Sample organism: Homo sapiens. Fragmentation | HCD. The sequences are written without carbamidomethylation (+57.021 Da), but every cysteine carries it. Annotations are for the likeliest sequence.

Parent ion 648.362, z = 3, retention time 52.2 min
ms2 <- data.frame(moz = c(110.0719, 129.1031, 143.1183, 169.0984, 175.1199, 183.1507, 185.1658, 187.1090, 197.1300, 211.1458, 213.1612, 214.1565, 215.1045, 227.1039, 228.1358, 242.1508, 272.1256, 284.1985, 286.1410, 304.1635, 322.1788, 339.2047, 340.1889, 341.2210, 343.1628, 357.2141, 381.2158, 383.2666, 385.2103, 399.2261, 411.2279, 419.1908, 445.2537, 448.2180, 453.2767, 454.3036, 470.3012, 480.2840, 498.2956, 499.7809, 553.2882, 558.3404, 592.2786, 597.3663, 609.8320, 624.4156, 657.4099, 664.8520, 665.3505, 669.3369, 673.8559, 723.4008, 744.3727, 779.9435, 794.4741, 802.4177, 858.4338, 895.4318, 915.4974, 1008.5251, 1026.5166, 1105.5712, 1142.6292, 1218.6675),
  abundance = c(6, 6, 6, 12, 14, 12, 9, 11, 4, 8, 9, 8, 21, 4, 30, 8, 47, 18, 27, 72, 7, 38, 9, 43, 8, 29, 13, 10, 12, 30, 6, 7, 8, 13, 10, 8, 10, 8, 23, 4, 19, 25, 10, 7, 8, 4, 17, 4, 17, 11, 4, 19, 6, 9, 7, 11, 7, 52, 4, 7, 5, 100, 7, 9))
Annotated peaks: {"imm H": 110.0719, "y1": 175.1199, "internal LP-CO": 183.1507, "internal LV-CO": 185.1658, "a2": 187.1090, "internal LP": 211.1458, "internal LV": 213.1612, "internal QL-CO": 214.1565, "b2": 215.1045, "internal PE": 227.1039, "internal VQ": 228.1358, "internal QL": 242.1508, "b3": 272.1256, "internal GLL": 284.1985, "internal DGL": 286.1410, "y2": 304.1635, "internal LPE-H2O": 322.1788, "internal QLP": 339.2047, "internal LPE": 340.1889, "internal LVQ": 341.2210, "a4": 357.2141, "internal GLLV": 383.2666, "b4": 385.2103, "internal DGLL": 399.2261, "y3": 419.1908, "y7^2": 448.2180, "internal LLVQ": 454.3036, "a5": 470.3012, "b5-H2O": 480.2840, "b5": 498.2956, "y9^2": 553.2882, "internal PEHID": 592.2786, "b6": 597.3663, "y10^2": 609.8320, "y11-H2O^2": 664.8520, "y11-NH3^2": 665.3505, "y5": 669.3369, "y11^2": 673.8559, "y12^2": 723.4008, "y13^2": 779.9435, "y7": 895.4318, "y8": 1008.5251, "y9": 1105.5712, "y10": 1218.6675}
Putative IDs: {"VDGLLVQLPLPEHIDER": "99%"}
Modifications: none | Elemental formula: C87H143N23O27 | Monoisotopic mass: 1942.0524 Da | Bond coverage: 13 of 16 | Source protein: Bifunctional methylenetetrahydrofolate dehydrogenase/cyclohydrolase, mitochondrial (MTHFD2, P13995) | Position in protein: 126-142 | Measured neutral mass: 1942.064 Da